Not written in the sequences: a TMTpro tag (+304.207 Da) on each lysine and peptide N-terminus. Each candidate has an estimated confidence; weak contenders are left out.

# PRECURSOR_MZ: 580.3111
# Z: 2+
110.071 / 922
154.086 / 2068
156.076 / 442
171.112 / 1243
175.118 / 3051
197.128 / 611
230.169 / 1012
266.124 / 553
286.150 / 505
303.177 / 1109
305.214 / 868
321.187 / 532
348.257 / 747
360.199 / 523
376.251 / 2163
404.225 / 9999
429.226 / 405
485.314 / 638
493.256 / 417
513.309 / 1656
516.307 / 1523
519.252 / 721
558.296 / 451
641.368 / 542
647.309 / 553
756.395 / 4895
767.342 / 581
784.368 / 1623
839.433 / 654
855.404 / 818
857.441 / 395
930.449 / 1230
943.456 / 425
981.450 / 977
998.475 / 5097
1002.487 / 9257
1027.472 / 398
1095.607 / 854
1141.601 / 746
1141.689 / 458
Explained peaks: 110.071 imm H, 175.118 y1, 266.124 internal HQ, 286.150 y2-NH3, 303.177 y2, 305.214 intact tag, 348.257 a1, 376.251 b1, 404.225 y3, 429.226 b5 2+, 485.314 a2, 493.256 b6 2+, 513.309 b2, 519.252 y4, 641.368 b3, 647.309 y5, 756.395 b4, 767.342 y6-NH3, 784.368 y6, 839.433 b5-H2O, 857.441 b5
Ranked matches:
* AHQDTQR - 99%
Modifications: only the fixed ones
Chemical formula: C41[13C]7H79N15[15N]2O16
Theoretical neutral mass: 1158.6066 Da
Share of listed intensity explained: 54%
Cleavages seen: 6 of 6
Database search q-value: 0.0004

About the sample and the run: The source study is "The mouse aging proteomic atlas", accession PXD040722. The analysed material came from Mus musculus. Sample details: strain: C57BL/6J; genotype: wild type; mixed in run: ages 6, 15, 24 and 30 months. For digestion, trypsin was used. Instrument = Orbitrap Fusion Lumos.